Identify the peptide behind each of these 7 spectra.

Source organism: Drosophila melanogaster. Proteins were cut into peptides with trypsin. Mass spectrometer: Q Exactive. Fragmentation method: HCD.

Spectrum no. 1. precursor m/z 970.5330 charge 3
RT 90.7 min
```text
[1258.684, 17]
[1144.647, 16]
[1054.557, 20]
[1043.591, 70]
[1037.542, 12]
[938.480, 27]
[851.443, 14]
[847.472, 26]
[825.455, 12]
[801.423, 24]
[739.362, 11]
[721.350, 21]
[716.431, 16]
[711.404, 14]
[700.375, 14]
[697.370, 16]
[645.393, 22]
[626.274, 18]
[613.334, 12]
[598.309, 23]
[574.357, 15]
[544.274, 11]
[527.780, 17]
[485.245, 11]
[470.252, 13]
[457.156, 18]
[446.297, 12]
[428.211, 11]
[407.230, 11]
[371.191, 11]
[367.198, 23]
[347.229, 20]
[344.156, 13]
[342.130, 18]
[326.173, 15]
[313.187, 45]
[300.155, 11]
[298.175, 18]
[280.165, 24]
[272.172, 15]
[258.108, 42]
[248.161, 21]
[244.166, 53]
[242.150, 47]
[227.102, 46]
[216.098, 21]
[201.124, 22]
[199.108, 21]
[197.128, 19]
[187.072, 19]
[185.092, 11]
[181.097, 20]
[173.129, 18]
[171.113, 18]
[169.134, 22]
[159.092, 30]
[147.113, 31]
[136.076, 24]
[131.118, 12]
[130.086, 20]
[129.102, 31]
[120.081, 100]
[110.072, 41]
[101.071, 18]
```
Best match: IQALDAVASNAVLGLSQNTPVMAAGAVVTK (prob. 99%)
Mass error: +2.7 ppm
Annotation: 147.113 -> y1+; 248.161 -> y2+; 347.229 -> y3+; 446.297 -> y4+; 574.357 -> y6+; 645.393 -> y7+; 716.431 -> y8+; 847.472 -> y9+; 1043.591 -> y11+; 1144.647 -> y12+; 1258.684 -> y13+; 242.150 -> b2+; 313.187 -> b3+; 711.404 -> b7+; 1054.557 -> b11+; 129.102 -> y1-H2O+; 130.086 -> y1-NH3+; 280.165 -> TPV-H2O internal; 298.175 -> TPV internal; 300.155 -> ALD internal; 344.156 -> QNT internal; 371.191 -> ALDA internal; 428.211 -> QALD internal; 101.071 -> immonium Q

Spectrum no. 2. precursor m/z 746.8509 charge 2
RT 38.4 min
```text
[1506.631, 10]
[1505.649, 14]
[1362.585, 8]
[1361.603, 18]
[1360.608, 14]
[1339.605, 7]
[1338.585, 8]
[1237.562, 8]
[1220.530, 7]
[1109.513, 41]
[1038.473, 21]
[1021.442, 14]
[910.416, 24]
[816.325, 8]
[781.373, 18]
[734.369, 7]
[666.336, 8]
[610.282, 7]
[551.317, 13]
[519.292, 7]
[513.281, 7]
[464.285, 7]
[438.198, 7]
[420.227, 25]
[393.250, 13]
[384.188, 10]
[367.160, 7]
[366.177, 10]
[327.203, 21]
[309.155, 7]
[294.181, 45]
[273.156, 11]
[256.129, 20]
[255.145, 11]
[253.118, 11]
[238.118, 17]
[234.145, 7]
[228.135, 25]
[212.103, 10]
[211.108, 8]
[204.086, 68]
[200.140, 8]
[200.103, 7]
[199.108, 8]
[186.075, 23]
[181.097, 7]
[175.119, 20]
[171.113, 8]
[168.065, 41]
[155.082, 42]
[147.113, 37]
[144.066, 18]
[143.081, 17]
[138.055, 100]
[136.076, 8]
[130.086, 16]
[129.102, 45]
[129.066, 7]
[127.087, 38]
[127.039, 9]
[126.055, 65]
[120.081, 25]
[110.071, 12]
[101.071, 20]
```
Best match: GPTQAQEDDSAVFK (prob. 99%)
Mass error: +2.1 ppm
Annotation: 147.113 -> y1+; 294.181 -> y2+; 393.250 -> y3+; 464.285 -> y4+; 551.317 -> y5+; 781.373 -> y7+; 910.416 -> y8+; 1038.473 -> y9+; 1109.513 -> y10+; 1237.562 -> y11+; 155.082 -> b2+; 256.129 -> b3+; 384.188 -> b4+; 129.102 -> y1-H2O+; 130.086 -> y1-NH3+; 1021.442 -> y9-NH3+; 1220.530 -> y11-NH3+; 610.282 -> y11-H2O++; 238.118 -> b3-H2O+; 366.177 -> b4-H2O+; 367.160 -> b4-NH3+; 438.198 -> b5-NH3+; 127.087 -> a2+; 228.135 -> a3+; 171.113 -> AV internal; 181.097 -> PT-H2O internal; 199.108 -> PT internal; 200.103 -> QA internal; 101.071 -> immonium Q; 120.081 -> immonium F

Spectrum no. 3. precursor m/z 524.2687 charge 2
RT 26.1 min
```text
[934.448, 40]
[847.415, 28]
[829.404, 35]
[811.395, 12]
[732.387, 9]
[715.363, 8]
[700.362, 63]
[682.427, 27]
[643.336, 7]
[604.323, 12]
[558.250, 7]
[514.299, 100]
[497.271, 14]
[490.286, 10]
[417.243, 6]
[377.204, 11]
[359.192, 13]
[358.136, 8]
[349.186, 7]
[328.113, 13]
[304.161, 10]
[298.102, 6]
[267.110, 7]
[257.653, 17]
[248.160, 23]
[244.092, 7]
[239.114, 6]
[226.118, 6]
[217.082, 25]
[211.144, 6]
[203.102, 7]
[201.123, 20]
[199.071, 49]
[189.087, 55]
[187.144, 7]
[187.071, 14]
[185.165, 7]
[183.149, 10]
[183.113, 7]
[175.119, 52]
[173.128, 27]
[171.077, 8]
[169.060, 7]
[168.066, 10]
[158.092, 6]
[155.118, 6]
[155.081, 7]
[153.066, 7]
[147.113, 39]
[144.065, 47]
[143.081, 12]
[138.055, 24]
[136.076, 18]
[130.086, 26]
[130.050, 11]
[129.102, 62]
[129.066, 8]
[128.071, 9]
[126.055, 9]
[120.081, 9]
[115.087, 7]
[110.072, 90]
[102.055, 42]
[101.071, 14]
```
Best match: LSDQNLETK (prob. 99%)
Mass error: -1.5 ppm
Annotation: 147.113 -> y1+; 248.160 -> y2+; 377.204 -> y3+; 490.286 -> y4+; 732.387 -> y6+; 847.415 -> y7+; 934.448 -> y8+; 201.123 -> b2+; 558.250 -> b5+; 129.102 -> y1-H2O+; 130.086 -> y1-NH3+; 359.192 -> y3-H2O+; 715.363 -> y6-NH3+; 829.404 -> y7-H2O+; 183.113 -> b2-H2O+; 173.128 -> a2+; 358.136 -> DQN internal; 101.071 -> immonium Q; 102.055 -> immonium E

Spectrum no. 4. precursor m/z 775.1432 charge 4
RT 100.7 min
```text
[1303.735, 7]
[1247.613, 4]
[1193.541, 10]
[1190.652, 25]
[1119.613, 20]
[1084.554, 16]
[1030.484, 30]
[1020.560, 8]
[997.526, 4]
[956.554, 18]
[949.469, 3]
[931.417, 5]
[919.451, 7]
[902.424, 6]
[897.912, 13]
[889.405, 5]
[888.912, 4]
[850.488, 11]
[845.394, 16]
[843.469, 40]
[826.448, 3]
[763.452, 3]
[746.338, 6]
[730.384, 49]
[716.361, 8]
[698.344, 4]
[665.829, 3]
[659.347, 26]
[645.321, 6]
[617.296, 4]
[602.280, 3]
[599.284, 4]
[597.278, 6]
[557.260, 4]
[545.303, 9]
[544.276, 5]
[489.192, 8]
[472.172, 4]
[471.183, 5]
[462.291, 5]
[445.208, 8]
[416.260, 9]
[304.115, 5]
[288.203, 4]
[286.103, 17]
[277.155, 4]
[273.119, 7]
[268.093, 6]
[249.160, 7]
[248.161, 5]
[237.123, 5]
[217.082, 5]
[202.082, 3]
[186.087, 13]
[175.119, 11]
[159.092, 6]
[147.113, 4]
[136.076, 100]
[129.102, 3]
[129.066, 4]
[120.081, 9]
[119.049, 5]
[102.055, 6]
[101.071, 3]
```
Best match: VPAFETAEGQYLSESNAIAYLLANEQLR (prob. 99%)
Mass error: +1.1 ppm
Annotation: 175.119 -> y1+; 288.203 -> y2+; 416.260 -> y3+; 545.303 -> y4+; 659.347 -> y5+; 730.384 -> y6+; 843.469 -> y7+; 956.554 -> y8+; 1119.613 -> y9+; 1190.652 -> y10+; 1303.735 -> y11+; 544.276 -> b5+; 645.321 -> b6+; 716.361 -> b7+; 902.424 -> b9+; 1030.484 -> b10+; 1193.541 -> b11+; 826.448 -> y7-NH3+; 698.344 -> b7-H2O+; 186.087 -> GQ internal; 202.082 -> SN internal; 217.082 -> SE internal; 249.160 -> YL-CO internal; 273.119 -> SNA internal; 277.155 -> YL internal; 286.103 -> SES-H2O internal; 304.115 -> SES internal; 445.208 -> PAFE internal; 617.296 -> PAFETA internal; 101.071 -> immonium Q; 102.055 -> immonium E; 120.081 -> immonium F; 136.076 -> immonium Y

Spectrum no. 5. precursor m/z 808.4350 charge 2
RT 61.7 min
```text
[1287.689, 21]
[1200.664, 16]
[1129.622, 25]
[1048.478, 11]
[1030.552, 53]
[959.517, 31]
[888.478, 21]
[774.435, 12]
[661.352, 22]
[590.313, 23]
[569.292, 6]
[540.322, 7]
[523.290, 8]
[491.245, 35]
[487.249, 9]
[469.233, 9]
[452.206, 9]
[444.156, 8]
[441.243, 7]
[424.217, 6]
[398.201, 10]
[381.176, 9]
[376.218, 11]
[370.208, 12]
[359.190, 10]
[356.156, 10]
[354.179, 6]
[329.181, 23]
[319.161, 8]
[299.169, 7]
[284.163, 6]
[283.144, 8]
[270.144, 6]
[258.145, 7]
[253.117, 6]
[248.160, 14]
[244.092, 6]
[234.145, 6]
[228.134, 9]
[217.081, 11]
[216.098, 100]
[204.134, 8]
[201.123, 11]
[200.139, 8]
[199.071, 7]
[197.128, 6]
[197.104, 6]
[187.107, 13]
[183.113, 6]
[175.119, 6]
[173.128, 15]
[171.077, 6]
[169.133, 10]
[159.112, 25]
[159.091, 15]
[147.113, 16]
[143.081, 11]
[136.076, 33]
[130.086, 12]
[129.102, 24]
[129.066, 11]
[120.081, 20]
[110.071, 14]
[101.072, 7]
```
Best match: TNLSAVAANLAVDQTK (prob. 99%)
Mass error: -1.4 ppm
Annotation: 147.113 -> y1+; 248.160 -> y2+; 376.218 -> y3+; 491.245 -> y4+; 590.313 -> y5+; 661.352 -> y6+; 774.435 -> y7+; 888.478 -> y8+; 959.517 -> y9+; 1030.552 -> y10+; 1129.622 -> y11+; 1200.664 -> y12+; 1287.689 -> y13+; 216.098 -> b2+; 329.181 -> b3+; 487.249 -> b5+; 129.102 -> y1-H2O+; 130.086 -> y1-NH3+; 359.190 -> y3-NH3+; 199.071 -> b2-NH3+; 398.201 -> b4-H2O+; 569.292 -> b6-NH3+; 143.081 -> AA internal; 173.128 -> LS-CO internal; 183.113 -> LS-H2O internal; 200.139 -> NL-CO internal; 201.123 -> LS internal; 228.134 -> NL internal; 244.092 -> DQ internal; 258.145 -> SAV internal; 299.169 -> ANL internal; 370.208 -> AANL internal; 101.072 -> immonium Q

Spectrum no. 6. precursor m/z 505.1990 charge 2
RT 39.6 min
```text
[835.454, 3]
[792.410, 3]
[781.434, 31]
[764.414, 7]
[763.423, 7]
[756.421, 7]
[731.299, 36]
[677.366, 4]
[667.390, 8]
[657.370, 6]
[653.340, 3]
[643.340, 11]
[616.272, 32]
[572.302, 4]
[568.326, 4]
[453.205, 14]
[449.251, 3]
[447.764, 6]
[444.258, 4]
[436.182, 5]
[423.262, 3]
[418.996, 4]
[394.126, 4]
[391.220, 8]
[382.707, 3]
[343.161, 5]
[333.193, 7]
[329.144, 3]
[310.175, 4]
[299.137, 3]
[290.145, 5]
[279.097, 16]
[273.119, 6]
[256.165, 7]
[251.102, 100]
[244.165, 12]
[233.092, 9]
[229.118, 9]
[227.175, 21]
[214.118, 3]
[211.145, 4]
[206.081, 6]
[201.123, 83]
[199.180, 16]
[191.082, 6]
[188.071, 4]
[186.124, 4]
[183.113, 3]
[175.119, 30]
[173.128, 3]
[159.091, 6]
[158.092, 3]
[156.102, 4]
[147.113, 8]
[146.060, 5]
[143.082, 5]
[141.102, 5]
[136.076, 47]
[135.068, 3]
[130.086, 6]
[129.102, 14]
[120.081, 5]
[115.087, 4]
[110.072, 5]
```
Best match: DYDYYDR (prob. 95%)
Mass error: +0.9 ppm
Annotation: 175.119 -> y1+; 290.145 -> y2+; 453.205 -> y3+; 616.272 -> y4+; 731.299 -> y5+; 279.097 -> b2+; 394.126 -> b3+; 158.092 -> y1-NH3+; 273.119 -> y2-NH3+; 436.182 -> y3-NH3+; 251.102 -> a2+; 136.076 -> immonium Y

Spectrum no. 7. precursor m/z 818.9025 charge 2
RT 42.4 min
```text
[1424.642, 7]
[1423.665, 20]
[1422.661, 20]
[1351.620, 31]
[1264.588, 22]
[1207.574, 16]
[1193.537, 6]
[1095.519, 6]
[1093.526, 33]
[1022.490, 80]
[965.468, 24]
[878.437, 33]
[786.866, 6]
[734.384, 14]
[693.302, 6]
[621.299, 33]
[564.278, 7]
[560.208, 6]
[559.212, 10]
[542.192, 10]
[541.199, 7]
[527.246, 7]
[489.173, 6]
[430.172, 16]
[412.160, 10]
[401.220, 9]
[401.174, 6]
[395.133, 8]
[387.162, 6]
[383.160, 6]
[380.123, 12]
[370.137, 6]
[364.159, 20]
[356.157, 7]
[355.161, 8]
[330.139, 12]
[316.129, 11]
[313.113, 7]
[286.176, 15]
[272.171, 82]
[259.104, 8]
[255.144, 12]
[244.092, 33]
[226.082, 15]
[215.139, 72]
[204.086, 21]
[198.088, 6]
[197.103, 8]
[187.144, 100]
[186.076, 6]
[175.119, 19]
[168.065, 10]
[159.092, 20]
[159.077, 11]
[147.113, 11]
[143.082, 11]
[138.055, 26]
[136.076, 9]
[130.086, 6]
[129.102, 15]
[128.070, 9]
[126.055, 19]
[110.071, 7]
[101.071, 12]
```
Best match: TLASGNAGSGSLGYEPR (prob. 99%)
Mass error: +3.2 ppm
Annotation: 175.119 -> y1+; 272.171 -> y2+; 564.278 -> y4+; 621.299 -> y5+; 734.384 -> y6+; 878.437 -> y8+; 965.468 -> y9+; 1022.490 -> y10+; 1093.526 -> y11+; 1207.574 -> y12+; 1264.588 -> y13+; 1351.620 -> y14+; 1422.661 -> y15+; 215.139 -> b2+; 286.176 -> b3+; 255.144 -> y2-NH3+; 527.246 -> b6-NH3+; 187.144 -> a2+; 159.077 -> AS internal; 259.104 -> SGN internal; 330.139 -> ASGN internal; 136.076 -> immonium Y; 1423.665 -> y15+ iso1